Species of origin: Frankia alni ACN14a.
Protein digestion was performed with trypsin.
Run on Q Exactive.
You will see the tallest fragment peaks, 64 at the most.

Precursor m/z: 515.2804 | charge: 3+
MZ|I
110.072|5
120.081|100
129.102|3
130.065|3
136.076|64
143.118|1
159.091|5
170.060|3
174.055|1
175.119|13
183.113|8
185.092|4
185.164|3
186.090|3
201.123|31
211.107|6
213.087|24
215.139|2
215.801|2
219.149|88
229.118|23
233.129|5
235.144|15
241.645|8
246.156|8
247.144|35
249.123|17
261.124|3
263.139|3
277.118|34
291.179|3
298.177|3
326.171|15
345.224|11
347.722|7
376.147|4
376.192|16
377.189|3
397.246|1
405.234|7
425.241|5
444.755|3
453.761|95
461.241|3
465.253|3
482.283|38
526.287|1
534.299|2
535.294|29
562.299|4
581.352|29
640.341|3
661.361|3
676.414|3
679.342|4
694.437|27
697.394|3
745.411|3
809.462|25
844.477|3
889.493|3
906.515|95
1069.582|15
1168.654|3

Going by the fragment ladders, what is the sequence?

In neutral form, the 3+ precursor at m/z 515.2804 has a mass of 1542.819 Da.

The y series goes from the C-terminus, and its starting value is water plus a proton (19.018):
y1 175.119: +156.101 = R
y2 246.156: +71.037 = A
y3 345.224: +99.068 = V
y4 482.283: +137.059 = H
y5 581.352: +99.069 = V
y6 694.437: +113.085 = L/I
y7 809.462: +115.025 = D
y8 906.515: +97.053 = P
y9 1069.582: +163.067 = Y
y10 1168.654: +99.072 = V
Remainder from the last y ion to MH+: 375.17 = a gap, left open

Putting the steps together: <375.17>VYPDLVHVAR. This is not a full sequence. I and L are not distinguished.

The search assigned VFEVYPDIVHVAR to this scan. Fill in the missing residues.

Gap 375.17 -> VFE (375.179)
The peptide's calculated mass is 1542.819 Da.

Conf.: almost certain, 99%
Annotated peaks:
175.12 → y1+ +R
246.16 → y2+ +A
345.22 → y3+ +V
482.28 → y4+ +H
241.65 → y4++
581.35 → y5+ +V
291.18 → y5++
694.44 → y6+ +I
347.72 → y6++
809.46 → y7+ +D
405.23 → y7++
906.52 → y8+ +P
453.76 → y8++
1069.58 → y9+ +Y
535.29 → y9++
1168.65 → y10+ +V
247.14 → b2+ +VF
465.25 → y4-NH3+
233.13 → y4-NH3++
889.49 → y8-NH3+
444.76 → y8-H2O++
526.29 → y9-H2O++
640.34 → y11-H2O++
219.15 → a2+
185.09 → internal PD-CO
201.12 → internal EV-CO
211.11 → internal EV-H2O
213.09 → internal PD
229.12 → internal EV
235.14 → internal VY-CO
249.12 → internal FE-CO
261.12 → internal YP
263.14 → internal VY
277.12 → internal FE
326.17 → internal PDI
425.24 → internal PDIV
562.30 → internal PDIVH
110.07 → immonium H
120.08 → immonium F
136.08 → immonium Y